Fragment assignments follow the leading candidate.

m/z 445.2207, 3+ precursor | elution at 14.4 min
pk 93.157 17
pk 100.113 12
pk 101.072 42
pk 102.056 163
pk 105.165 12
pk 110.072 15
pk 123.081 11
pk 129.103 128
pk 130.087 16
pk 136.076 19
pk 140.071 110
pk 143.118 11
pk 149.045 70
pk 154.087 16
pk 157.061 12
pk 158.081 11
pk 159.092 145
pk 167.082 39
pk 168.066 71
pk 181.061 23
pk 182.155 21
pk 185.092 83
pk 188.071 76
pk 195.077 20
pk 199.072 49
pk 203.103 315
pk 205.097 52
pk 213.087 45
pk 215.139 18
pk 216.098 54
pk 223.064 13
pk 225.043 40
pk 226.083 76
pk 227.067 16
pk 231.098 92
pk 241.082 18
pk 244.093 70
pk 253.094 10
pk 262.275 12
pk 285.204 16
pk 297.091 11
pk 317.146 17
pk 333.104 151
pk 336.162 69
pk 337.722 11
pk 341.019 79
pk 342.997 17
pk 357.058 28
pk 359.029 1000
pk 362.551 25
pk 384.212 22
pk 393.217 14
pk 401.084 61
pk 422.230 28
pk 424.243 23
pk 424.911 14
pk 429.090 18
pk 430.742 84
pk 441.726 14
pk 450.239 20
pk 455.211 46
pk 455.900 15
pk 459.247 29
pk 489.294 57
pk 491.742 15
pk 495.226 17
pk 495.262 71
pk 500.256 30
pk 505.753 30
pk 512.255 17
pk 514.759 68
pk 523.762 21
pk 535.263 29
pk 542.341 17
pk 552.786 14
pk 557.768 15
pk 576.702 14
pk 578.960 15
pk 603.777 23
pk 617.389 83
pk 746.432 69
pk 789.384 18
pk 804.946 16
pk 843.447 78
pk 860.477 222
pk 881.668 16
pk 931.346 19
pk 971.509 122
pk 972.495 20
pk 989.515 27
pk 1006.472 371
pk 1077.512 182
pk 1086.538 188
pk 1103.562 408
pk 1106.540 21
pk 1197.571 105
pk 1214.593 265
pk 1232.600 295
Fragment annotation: 205.10 = y1; 489.29 = y3; 617.39 = y4; 746.43 = y5; 860.48 = y6; 430.74 = y6++; 989.52 = y7; 495.26 = y7++; 1103.56 = y8; 1232.60 = y9; 231.10 = b2; 843.45 = y6-NH3; 422.23 = y6-NH3++; 971.51 = y7-H2O; 972.50 = y7-NH3; 1086.54 = y8-NH3; 1214.59 = y9-H2O; 213.09 = b2-H2O; 203.10 = a2; 317.15 = a3; 542.34 = internal EKRK; 102.06 = E immonium; 159.09 = W immonium
Candidate peptides: {"TENENEKRKW": "99%"}
Formula: C56H88N18O20; Monoisotopic mass: 1332.6422 Da; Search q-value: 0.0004; Neutral mass: 1332.640 Da; Order not fixed by the main ion series: R8-K9

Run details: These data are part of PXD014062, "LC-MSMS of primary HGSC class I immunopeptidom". The sample is from Homo sapiens. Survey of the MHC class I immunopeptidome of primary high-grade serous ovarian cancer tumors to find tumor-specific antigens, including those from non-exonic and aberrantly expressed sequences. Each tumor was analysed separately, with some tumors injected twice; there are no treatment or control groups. Recorded for this sample: material: ovarian tumor tissue; clinical group: high-grade serous ovarian carcinoma; extract: MHC class I immunoprecipitated peptides (W6/32). Digestion: none; peptides measured without protease treatment. Instrument of acquisition: Q Exactive HF.